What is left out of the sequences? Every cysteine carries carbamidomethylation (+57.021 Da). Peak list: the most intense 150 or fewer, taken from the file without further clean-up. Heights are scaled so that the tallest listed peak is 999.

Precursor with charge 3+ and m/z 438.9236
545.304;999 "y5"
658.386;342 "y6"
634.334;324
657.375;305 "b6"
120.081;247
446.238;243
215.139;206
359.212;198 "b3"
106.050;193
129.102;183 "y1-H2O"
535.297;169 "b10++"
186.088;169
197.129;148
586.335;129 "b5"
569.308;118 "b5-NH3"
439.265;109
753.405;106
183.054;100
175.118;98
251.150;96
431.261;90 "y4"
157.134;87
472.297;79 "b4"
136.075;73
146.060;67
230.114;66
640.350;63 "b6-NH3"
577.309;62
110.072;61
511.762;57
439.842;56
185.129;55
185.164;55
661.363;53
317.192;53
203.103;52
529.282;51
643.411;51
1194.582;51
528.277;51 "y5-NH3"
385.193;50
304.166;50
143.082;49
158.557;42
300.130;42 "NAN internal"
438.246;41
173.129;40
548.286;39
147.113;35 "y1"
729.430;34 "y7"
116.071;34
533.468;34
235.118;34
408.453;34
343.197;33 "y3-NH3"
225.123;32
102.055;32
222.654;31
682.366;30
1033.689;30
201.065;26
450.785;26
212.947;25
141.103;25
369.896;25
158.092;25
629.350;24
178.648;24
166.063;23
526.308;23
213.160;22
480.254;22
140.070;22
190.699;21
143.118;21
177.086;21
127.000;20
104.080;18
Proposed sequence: KMVINALNANVK - confident
Formula: C57H103N17O16S
Calculated mass: 1313.7489 Da
Error: +0.0 ppm
Share of listed intensity explained: 42%
Protein match: Malate synthase A (aceB, P08997)
Residues: 101-112
Measured neutral mass: 1313.749 Da

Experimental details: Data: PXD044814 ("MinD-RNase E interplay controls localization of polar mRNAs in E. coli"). Sample: Escherichia coli. Sample details: strain: chi1488 (minicell-producing); material: minicells (cell poles); extract: anti-GFP pull-down of MS2-GFP-bound RNA, on-bead tryptic digest. Proteins were digested with trypsin. Recorded on Q Exactive Plus. Note that fragments of known charge are reported as if singly charged.